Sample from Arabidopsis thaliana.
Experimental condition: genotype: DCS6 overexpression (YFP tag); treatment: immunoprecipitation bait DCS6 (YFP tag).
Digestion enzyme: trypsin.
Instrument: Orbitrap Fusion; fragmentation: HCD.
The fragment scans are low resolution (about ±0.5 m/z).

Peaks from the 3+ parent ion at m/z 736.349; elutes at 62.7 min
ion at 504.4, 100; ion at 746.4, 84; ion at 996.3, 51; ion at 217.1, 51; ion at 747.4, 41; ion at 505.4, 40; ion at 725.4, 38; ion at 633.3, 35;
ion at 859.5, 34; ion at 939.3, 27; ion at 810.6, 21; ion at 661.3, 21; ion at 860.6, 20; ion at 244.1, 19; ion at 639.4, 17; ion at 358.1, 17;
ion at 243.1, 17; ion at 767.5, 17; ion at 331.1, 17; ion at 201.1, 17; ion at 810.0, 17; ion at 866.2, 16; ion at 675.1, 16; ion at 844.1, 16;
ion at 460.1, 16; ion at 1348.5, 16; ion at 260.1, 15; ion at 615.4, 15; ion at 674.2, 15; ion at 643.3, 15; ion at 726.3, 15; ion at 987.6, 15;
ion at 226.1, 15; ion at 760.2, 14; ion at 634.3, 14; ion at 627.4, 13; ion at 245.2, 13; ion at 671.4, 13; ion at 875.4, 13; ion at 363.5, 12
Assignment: SENEESGKADDDAILEPFLK
Match confidence: 0.99
Modifications: none; Monoisotopic mass: 2206.0277 Da; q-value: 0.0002; Protein: Protein PIGMENT DEFECTIVE 338, chloroplastic (PDE338, Q9M9H4); Location: 107-126; Neutral mass: 2206.025 Da; Residues whose order the peaks leave open: S1-E2, S6-D12, P17-F18, L19-K20
Assignments: 217.1 (b2); 243.1 (y2-NH3); 260.1 (y2); 331.1 (b3); 460.1 (b4); 504.4 (y4); 505.4 (y4+i); 615.4 (y5-H2O); 633.3 (y5); 634.3 (y5+i); 639.4 (b12²⁺); 675.1 (b13²⁺); 746.4 (y6); 747.4 (y6+i); 810.0 (y15²⁺); 859.5 (y7); 860.6 (y7+i); 939.3 (y17²⁺); 996.3 (y18²⁺); 1348.5 (b13)